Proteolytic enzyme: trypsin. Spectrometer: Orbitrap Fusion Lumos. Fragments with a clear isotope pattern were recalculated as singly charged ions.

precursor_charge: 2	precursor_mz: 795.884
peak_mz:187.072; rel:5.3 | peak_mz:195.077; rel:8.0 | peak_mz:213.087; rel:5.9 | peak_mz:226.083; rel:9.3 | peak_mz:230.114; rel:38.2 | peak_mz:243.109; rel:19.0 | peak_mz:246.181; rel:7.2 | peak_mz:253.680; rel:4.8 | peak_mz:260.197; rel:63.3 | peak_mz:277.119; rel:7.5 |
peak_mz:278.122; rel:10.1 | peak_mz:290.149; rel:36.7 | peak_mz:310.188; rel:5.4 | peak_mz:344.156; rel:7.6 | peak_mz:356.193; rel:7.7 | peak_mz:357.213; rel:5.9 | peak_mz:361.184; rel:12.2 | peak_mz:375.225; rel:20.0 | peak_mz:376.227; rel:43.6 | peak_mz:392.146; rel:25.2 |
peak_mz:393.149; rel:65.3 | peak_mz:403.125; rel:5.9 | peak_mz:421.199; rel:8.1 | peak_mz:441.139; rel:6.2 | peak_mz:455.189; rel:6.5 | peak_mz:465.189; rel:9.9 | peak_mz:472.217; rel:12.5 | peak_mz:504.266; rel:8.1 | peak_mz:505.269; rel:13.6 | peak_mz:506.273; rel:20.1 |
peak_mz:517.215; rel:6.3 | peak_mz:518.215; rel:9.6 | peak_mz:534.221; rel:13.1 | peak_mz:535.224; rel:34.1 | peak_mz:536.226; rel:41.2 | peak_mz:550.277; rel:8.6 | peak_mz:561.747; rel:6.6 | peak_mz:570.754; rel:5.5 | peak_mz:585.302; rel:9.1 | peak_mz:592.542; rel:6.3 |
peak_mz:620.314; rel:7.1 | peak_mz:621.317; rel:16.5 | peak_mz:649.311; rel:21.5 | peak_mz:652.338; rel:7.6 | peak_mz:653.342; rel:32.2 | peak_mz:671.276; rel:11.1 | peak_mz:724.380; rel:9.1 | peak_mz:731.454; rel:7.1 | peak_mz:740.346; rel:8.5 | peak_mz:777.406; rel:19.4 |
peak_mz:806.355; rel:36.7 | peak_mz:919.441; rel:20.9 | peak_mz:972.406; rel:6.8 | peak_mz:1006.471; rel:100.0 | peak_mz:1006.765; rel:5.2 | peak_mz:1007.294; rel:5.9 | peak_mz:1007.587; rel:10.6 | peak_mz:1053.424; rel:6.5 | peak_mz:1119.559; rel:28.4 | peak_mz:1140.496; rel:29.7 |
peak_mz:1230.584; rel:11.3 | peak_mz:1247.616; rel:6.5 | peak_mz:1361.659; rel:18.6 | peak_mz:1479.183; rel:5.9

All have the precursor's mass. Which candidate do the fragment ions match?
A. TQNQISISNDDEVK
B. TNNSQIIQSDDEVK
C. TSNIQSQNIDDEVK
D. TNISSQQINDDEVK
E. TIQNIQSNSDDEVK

Candidate A.

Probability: 99%
Marked peaks: 1006.471: y9+, 230.114: b2+, 806.355: y7+, 1119.559: y10+, 919.441: y8+, 375.225: y3+, 1361.659: y12+, 472.217: b4+, 1230.584: y11-NH3+, 585.302: b5+, 356.193: int(NQI), 344.156: b3+, 246.181: y2+, 1247.616: y11+, 455.189: b4-NH3+, 357.213: y3-H2O+, 213.087: b2-NH3+